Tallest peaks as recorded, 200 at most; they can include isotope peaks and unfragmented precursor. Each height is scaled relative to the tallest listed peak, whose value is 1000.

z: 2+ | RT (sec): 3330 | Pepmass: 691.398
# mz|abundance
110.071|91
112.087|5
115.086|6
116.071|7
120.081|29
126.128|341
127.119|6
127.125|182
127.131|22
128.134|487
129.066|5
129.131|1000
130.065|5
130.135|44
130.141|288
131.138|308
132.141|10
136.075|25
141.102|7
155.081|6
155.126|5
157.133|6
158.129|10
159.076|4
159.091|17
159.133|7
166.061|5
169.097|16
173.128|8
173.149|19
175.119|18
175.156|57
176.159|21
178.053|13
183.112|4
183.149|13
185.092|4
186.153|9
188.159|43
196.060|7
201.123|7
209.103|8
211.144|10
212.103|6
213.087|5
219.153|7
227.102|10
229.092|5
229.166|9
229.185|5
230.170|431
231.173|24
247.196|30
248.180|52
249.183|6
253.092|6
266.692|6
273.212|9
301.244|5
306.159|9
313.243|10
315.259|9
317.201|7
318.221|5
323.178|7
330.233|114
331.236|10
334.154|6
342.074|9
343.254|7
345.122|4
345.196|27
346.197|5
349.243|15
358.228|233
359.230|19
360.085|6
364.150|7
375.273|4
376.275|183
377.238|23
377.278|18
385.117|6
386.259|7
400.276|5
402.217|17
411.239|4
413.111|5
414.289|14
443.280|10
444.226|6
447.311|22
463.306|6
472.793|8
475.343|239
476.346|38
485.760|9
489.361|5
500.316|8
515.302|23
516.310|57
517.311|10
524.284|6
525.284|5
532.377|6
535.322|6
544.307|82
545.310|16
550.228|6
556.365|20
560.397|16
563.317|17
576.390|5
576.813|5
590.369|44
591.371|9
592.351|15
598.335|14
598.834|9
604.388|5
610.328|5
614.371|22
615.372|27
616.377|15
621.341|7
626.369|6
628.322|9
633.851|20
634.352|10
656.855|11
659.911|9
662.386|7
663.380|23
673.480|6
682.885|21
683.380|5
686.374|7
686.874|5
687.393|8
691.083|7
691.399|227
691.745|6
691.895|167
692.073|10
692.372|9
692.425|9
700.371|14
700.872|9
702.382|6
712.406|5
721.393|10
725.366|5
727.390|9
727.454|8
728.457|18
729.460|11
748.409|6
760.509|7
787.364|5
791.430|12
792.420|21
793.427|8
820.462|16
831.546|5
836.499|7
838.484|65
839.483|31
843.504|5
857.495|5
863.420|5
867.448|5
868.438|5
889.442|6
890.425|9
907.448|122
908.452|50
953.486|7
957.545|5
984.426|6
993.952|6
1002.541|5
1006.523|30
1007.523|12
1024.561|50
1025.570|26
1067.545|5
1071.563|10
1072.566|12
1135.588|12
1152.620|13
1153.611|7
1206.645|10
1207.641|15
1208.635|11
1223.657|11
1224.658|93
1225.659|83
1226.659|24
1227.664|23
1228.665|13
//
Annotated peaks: 376.28: y1, 475.34: y2, 590.37: y3, 838.48: y5, 1024.56: y6, 358.23: b1, 544.31: b2, 792.42: b4, 907.45: b5, 1006.52: b6, 889.44: b5-H2O, 890.43: b5-NH3, 330.23: a1, 516.31: a2, 663.38: a3, 682.89: parent-NH3 2+, 691.40: parent 2+, 306.16: internal WF-CO, 334.15: internal WF, 364.15: internal FTD, 550.23: internal WFTD, 120.08: Imm-F, 159.09: Imm-W, 230.17: tag ion, 126.13: reporter, 127.12: reporter, 127.13: reporter, 127.13: reporter, 128.13: reporter, 129.13: reporter, 130.14: reporter, 130.14: reporter, 131.14: reporter, 132.14: reporter M+1, 231.17: tag ion M+1, 331.24: a1 M+1, 359.23: b1 M+1, 377.28: y1 M+1, 476.35: y2 M+1, 517.31: a2 M+1, 545.31: b2 M+1, 591.37: y3 M+1, 683.38: parent-NH3 2+ M+1, 691.90: parent 2+ M+1, 793.43: b4 M+1, 839.48: y5 M+1, 908.45: b5 M+1, 1007.52: b6 M+1, 1025.57: y6 M+1
Proposed peptide: [TMT6plex]-QWFTDVK[TMT6plex]
Estimated confidence: 85%
Could also be: none
Molecular formula: C60[13C]8H102N12[15N]2O16
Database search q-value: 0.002
Observed mass: 1380.781 Da
Residues whose order the peaks leave open: F3-T4

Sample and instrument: enzyme=trypsin.